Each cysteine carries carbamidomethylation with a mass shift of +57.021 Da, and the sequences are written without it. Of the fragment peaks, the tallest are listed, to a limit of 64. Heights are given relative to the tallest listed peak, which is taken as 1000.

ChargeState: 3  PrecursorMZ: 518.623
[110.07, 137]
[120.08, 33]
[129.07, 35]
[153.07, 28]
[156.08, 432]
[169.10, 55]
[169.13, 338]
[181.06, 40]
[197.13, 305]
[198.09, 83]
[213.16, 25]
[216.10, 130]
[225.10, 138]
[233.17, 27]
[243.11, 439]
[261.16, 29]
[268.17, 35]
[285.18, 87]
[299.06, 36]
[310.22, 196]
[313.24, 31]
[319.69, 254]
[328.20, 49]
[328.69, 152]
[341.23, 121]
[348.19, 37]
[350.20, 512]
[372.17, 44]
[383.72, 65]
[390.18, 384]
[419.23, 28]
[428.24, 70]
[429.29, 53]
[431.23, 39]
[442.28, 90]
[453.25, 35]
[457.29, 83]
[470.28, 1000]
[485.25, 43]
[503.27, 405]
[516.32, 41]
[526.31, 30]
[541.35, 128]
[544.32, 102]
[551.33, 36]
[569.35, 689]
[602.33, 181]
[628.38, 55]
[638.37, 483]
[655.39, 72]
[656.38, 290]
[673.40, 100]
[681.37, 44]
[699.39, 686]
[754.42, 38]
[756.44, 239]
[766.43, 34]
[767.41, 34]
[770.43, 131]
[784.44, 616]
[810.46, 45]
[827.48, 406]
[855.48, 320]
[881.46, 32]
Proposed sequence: RALEVSQAPVIFSH
Conf.: confident
Other candidates: none found
PTMs: none
Calculated mass: 1552.8362 Da
Matched intensity: 95%
Backbone bonds with an ion: 11 of 13
Taxon: Homo sapiens
Observed mass: 1552.847 Da
Stretches of unproven order: R1-L3
Annotation:
[110.07, 137] immonium H
[120.08, 33] immonium F
[129.07, 35] ?
[153.07, 28] ?
[156.08, 432] y1
[169.10, 55] int(AP)
[169.13, 338] int(PV-CO)
[181.06, 40] ?
[197.13, 305] int(PV)
[198.09, 83] int(SQ-H2O)
[213.16, 25] int(VI)
[216.10, 130] int(SQ)
[225.10, 138] y2-H2O
[233.17, 27] int(IF-CO)
[243.11, 439] y2
[261.16, 29] int(IF)
[268.17, 35] int(APV)
[285.18, 87] b5^2
[299.06, 36] ?
[310.22, 196] int(PVI)
[313.24, 31] a3
[319.69, 254] b6-H2O^2
[328.20, 49] ?
[328.69, 152] b6^2
[341.23, 121] b3
[348.19, 37] int(IFS)
[350.20, 512] y6^2
[372.17, 44] y3-H2O
[383.72, 65] b7-H2O^2
[390.18, 384] y3
[419.23, 28] b8-H2O^2
[428.24, 70] b8^2
[429.29, 53] ?
[431.23, 39] ?
[442.28, 90] a4
[453.25, 35] b4-NH3
[457.29, 83] int(PVIF)
[470.28, 1000] b4
[485.25, 43] y4-H2O
[503.27, 405] y4
[516.32, 41] ?
[526.31, 30] b10^2
[541.35, 128] a5
[544.32, 102] int(PVIFS)
[551.33, 36] b5-H2O
[569.35, 689] b5
[602.33, 181] y5
[628.38, 55] a6
[638.37, 483] b6-H2O
[655.39, 72] ?
[656.38, 290] b6
[673.40, 100] ?
[681.37, 44] y6-H2O
[699.39, 686] y6
[754.42, 38] ?
[756.44, 239] a7
[766.43, 34] b7-H2O
[767.41, 34] b7-NH3
[770.43, 131] y7
[784.44, 616] b7
[810.46, 45] ?
[827.48, 406] a8
[855.48, 320] b8
[881.46, 32] y8-NH3

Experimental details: Sample organism: Homo sapiens. Method used for fragmentation: HCD.